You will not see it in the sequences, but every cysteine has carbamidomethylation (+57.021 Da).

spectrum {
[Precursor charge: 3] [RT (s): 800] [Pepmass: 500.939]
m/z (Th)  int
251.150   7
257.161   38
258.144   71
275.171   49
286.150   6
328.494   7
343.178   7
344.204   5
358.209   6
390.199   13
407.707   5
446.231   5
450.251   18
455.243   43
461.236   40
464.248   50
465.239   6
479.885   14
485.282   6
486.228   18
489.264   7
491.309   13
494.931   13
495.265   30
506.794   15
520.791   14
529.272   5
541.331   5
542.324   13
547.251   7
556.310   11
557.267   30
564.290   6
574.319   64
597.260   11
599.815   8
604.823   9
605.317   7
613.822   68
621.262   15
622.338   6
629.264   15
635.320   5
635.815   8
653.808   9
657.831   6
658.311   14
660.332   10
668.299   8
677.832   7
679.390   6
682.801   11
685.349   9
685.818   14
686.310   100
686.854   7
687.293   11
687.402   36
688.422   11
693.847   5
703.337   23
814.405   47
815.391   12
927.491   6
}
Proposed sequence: ERAEAEKLLADQK
Reliability: 99%
Elemental formula: C63H109N19O23 | Calculated mass: 1499.7944 Da | Explained intensity: 70% | Bonds covered: 9 of 12 | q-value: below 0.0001 | Measured neutral mass: 1499.795 Da
Annotation:
m/z 257.16: y2-H2O
m/z 258.14: y2-NH3
m/z 275.17: y2
m/z 286.15: b2
m/z 344.20: y6++
m/z 390.20: y3
m/z 407.71: b7++
m/z 455.24: b8-H2O++
m/z 461.24: y4
m/z 464.25: b8++
m/z 486.23: b4
m/z 494.93: precursor-H2O+++
m/z 495.27: precursor-NH3+++
m/z 520.79: b9++
m/z 529.27: a5
m/z 556.31: b10++
m/z 557.27: b5
m/z 574.32: y5
m/z 599.82: y11-NH3++
m/z 604.82: b11-H2O++
m/z 613.82: b11++
m/z 658.31: a6
m/z 668.30: b6-H2O
m/z 686.31: b6
m/z 687.40: y6
m/z 814.41: b7
m/z 927.49: b8

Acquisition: Sampled organism(s): Myxococcus xanthus DK 1622. The study asks how the phosphorylated single-domain response regulator EpsW activates exopolysaccharide biosynthesis in Myxococcus xanthus. It compares whole-cell proteomes of an epsW deletion mutant and wild type, and uses MiniTurbo proximity labelling (mTurbo-EpsW versus an sfGFP-mTurbo control) in wild type, difE and difD difG mutant backgrounds to find EpsW interaction partners. Conditions of this sample: strain: DK1622 background; material: cells. Peptides were produced with trypsin as the protease. Instrument: Orbitrap Exploris 480, HCD.